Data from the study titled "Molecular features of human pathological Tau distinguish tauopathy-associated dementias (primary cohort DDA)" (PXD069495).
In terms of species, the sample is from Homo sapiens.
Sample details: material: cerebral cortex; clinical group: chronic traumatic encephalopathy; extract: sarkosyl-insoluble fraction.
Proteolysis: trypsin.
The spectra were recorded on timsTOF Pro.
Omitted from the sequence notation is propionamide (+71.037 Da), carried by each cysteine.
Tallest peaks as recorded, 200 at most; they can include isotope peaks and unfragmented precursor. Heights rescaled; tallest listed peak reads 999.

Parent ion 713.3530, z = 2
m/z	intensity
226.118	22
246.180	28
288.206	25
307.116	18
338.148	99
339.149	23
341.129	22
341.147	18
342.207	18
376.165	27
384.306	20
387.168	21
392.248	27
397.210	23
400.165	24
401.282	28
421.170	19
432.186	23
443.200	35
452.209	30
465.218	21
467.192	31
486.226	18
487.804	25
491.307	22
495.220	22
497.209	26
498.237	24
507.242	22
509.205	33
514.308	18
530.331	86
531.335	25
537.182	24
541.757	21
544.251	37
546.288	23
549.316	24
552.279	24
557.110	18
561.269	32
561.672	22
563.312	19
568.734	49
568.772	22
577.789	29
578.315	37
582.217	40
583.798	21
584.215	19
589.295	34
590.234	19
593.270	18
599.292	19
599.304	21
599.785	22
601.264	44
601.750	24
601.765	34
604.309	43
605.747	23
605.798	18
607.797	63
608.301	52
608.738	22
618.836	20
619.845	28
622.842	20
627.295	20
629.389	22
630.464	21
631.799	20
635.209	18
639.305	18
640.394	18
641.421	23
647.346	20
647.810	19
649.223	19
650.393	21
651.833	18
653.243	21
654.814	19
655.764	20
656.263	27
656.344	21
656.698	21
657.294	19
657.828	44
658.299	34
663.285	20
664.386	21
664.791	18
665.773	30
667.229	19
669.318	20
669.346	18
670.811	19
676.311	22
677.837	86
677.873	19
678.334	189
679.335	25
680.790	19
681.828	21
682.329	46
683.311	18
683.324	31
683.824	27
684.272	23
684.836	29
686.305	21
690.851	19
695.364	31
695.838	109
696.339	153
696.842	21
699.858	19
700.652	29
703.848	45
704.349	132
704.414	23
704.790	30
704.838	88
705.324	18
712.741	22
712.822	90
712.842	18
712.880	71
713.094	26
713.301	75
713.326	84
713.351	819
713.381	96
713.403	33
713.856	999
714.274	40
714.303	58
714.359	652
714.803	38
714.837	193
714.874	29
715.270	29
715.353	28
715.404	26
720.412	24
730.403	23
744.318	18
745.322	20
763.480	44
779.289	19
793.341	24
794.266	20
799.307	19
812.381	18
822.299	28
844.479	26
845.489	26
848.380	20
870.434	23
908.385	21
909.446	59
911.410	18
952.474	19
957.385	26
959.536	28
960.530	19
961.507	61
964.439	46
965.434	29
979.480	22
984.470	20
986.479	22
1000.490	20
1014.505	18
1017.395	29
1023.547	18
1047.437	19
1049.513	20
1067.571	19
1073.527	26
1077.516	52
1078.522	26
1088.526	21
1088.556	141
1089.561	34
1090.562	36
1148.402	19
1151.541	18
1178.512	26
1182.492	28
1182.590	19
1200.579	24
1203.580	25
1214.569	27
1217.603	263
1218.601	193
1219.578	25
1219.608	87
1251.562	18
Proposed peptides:
* AHEEDNTVELLR, probability 99%
Mods: none
Molecular formula: C59H96N18O23
Monoisotopic mass: 1424.6896 Da
Mass error: +1.3 ppm
Matched intensity: 44%
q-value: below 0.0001
From protein: N-acetylaspartate synthetase (NAT8L, Q8N9F0)
Marked peaks:
| m/z | ion |
|---|---|
| 288.206 | y2 |
| 338.148 | b3 |
| 339.149 | b3+i |
| 401.282 | y3 |
| 467.192 | b4 |
| 530.331 | y4 |
| 531.335 | y4+i |
| 582.217 | b5 |
| 629.389 | y5 |
| 669.318 | y11-NH3(2+) |
| 677.837 | y11(2+) |
| 704.349 | parent-H2O(2+) |
| 704.838 | parent-NH3(2+) |
| 713.351 | parent(2+) |
| 713.856 | parent(2+)+i |
| 714.359 | parent(2+)+2i |
| 779.289 | b7-H2O |
| 844.479 | y7 |
| 845.489 | y7+i |
| 959.536 | y8 |
| 1088.556 | y9 |
| 1089.561 | y9+i |
| 1090.562 | y9+2i |
| 1200.579 | y10-NH3 |
| 1217.603 | y10 |
| 1218.601 | y10+i |
| 1219.608 | y10+2i |